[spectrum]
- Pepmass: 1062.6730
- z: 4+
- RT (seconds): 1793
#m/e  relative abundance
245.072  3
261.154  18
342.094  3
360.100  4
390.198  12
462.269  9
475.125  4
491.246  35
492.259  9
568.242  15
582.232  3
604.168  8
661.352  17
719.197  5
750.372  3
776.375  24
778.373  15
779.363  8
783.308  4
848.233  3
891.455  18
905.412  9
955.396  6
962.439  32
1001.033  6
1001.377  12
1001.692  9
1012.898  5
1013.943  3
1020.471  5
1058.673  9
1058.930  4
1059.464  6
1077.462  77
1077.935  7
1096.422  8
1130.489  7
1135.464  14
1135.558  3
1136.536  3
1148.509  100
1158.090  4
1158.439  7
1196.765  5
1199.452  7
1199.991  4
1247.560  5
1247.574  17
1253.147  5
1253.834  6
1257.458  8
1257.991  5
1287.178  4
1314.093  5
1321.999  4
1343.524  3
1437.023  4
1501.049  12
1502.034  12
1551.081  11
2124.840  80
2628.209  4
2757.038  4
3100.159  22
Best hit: LHSDDPIIEDGKDDDDEDEDEDEDDEVADGEDGLTEGGK
Estimated confidence: 90%
PTMs: none | Chemical formula: C168H251N43O86 | Theoretical neutral mass: 4246.6589 Da | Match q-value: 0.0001 | Precursor neutral mass: 4246.663 Da | Residues the ladder does not order: L1-D5, P6-I7, E9-E17, E19-E21, D22-D24, D25-E26, G33-L34, G37-K39
What each peak is: 261.154 = y3, 342.094 = DDE-H2O internal, 360.100 = DDE internal, 390.198 = y4, 491.246 = y5, 568.242 = b5, 661.352 = y7, 750.372 = a7, 776.375 = y8, 778.373 = b7, 891.455 = b8, 905.412 = y9, 955.396 = b17^2, 962.439 = y10, 1001.033 = b26^3, 1012.898 = b18^2, 1059.464 = y11-H2O, 1077.462 = y11, 1130.489 = y12-H2O, 1148.509 = y12, 1158.090 = b31^3, 1199.452 = b21^2, 1247.574 = y13, 1253.147 = b34^3, 1501.049 = b26^2, 2757.038 = b24, 3100.159 = b27

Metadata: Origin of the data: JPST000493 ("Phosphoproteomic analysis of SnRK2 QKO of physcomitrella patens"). Sample details: organism: Physcomitrella patens. Digestion enzyme: trypsin. Mass spectrometer used: TripleTOF 5600.